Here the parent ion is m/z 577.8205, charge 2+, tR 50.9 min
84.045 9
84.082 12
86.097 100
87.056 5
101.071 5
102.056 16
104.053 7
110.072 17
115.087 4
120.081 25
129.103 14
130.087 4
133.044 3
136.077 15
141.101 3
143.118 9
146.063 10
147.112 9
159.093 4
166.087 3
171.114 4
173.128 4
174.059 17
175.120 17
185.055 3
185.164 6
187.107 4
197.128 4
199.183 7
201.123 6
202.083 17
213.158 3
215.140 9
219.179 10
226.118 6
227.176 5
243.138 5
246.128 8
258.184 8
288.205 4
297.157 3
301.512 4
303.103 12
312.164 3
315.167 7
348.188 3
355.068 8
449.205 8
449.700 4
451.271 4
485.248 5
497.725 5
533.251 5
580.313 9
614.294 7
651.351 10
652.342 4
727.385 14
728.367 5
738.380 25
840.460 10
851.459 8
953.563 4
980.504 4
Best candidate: SNLLIEYFR
Probability: 0.99
Modified residues: none
Precursor mass error: +11.5 ppm
Bonds covered: 6 of 8
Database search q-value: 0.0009
Organism: Homo sapiens
Precursor neutral mass: 1153.626 Da
Cleavage: one end was not made by the enzyme
Stretches of unproven order: S1-N2, Y7-F8
Peak annotations: 84.045 = Imm-E-H2O, 86.097 = Imm-L/I, 87.056 = Imm-N, 102.056 = Imm-E, 120.081 = Imm-F, 136.077 = Imm-Y, 175.120 = y1, 185.055 = b2-NH3, 202.083 = b2, 297.157 = b3-H2O, 315.167 = b3, 485.248 = y3, 614.294 = y4, 727.385 = y5, 840.460 = y6, 953.563 = y7, 980.504 = b8

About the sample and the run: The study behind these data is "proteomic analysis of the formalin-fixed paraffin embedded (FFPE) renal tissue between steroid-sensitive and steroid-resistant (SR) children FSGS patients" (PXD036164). The sample material stems from Homo sapiens. Digest: trypsin. Instrument used: Q Exactive HF. Fragmentation used: HCD.